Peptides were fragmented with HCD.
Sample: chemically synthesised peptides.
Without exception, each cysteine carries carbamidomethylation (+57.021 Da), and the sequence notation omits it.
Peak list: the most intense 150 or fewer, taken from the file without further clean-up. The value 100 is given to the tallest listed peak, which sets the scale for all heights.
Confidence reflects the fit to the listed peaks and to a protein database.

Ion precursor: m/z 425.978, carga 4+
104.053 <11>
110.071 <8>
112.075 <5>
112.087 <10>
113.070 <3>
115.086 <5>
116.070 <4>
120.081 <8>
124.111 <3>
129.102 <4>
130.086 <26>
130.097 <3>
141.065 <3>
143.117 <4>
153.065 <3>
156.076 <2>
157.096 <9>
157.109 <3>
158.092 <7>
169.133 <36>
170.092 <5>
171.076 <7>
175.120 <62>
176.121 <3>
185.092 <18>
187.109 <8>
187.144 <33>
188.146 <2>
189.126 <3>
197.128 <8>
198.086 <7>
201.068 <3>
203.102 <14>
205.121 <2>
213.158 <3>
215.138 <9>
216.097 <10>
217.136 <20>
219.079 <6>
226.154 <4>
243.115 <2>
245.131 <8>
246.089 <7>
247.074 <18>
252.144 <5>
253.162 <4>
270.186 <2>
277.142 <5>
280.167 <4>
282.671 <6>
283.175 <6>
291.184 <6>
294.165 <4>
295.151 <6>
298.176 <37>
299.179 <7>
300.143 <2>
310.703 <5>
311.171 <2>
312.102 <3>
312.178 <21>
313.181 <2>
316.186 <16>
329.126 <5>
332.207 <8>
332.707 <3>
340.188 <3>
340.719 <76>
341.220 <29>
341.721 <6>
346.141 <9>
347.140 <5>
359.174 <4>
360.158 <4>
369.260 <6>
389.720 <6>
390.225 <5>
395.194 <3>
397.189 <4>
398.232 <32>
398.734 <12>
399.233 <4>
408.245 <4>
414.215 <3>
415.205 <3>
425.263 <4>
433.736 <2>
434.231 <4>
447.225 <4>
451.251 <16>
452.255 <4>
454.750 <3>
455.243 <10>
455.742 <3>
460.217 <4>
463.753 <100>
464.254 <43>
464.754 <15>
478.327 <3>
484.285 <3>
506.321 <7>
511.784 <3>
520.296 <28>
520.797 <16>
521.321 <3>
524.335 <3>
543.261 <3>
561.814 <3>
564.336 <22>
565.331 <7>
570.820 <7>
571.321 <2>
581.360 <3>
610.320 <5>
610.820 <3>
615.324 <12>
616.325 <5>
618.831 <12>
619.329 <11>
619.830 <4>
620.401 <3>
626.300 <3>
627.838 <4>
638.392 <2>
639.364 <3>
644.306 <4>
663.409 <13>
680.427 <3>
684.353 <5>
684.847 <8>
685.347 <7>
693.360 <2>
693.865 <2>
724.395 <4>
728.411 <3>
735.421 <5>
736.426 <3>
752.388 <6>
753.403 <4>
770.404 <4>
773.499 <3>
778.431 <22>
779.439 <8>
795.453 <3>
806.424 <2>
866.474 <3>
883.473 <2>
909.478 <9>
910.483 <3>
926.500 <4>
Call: TTLMNTLMDVLRHR (confidence 99%)
Mods: none
Monoisotopic mass: 1699.8862 Da
Bond coverage: 11 of 13
Measured neutral mass: 1699.883 Da
Order taken from the database: L11-R12
Fragment matches: [(463.753, "y7++"), (340.719, "y5++"), (175.120, "y1"), (464.254, "y7++ M+1"), (298.176, "b3-H2O"), (187.144, "int(TL-CO)"), (398.232, "y6++"), (341.220, "y5++ M+1"), (520.296, "y8++"), (778.431, "y6-NH3"), (564.336, "y4-NH3"), (312.178, "y2"), (217.136, "int(LM-CO)"), (247.074, "int(MD)"), (185.092, "b2-H2O"), (451.251, "y3-NH3"), (520.797, "y8++ M+1"), (316.186, "b3"), (464.754, "y7++ M+2"), (203.102, "b2"), (663.409, "y5-NH3"), (398.734, "y6++ M+1"), (618.831, "y10-H2O++"), (619.329, "y10-H2O++ M+1"), (104.053, "imm(M)"), (216.097, "int(NT)"), (112.087, "imm(R-NH3)"), (455.243, "y7-NH3++"), (215.138, "int(TL)"), (909.478, "y7-NH3"), (346.141, "int(MDV)"), (245.131, "int(LM)"), (684.847, "y11-NH3++"), (110.071, "imm(H)"), (779.439, "y6-NH3 M+1"), (197.128, "int(TL-H2O)"), (332.207, "y5-NH3++"), (246.089, "int(MN)"), (685.347, "y11-NH3++ M+1"), (570.820, "y9++"), (158.092, "y1-NH3"), (506.321, "int(VLRH)"), (299.179, "b3-H2O M+1"), (198.086, "int(NT-H2O)"), (389.720, "y6-NH3++"), (295.151, "y2-NH3"), (282.671, "y4-NH3++"), (219.079, "int(MD-CO)"), (291.184, "y4++"), (369.260, "int(VLR)"), (341.721, "y5++ M+2"), (329.126, "int(MNT-H2O)"), (347.140, "int(MNT)"), (684.353, "y11-H2O++"), (390.225, "y6-NH3++ M+1"), (447.225, "b4"), (294.165, "y2-H2O"), (627.838, "y10++"), (619.830, "y10-H2O++ M+2"), (360.158, "int(LMD)"), (926.500, "y7"), (359.174, "int(LMN)"), (399.233, "y6++ M+2"), (644.306, "b6-H2O"), (452.255, "y3-NH3 M+1"), (511.784, "y8-NH3++"), (454.750, "y7-H2O++"), (157.109, "y1-H2O"), (484.285, "int(DVLR)"), (910.483, "y7-NH3 M+1"), (795.453, "y6"), (213.158, "int(VL)"), (455.742, "y7-NH3++ M+1"), (581.360, "y4"), (332.707, "y5-NH3++ M+1"), (543.261, "b5-H2O"), (680.427, "y5"), (176.121, "y1 M+1"), (561.814, "y9-H2O++"), (313.181, "y2 M+1"), (693.360, "y11++"), (693.865, "y11++ M+1"), (571.321, "y9++ M+1"), (188.146, "int(TL-CO) M+1")]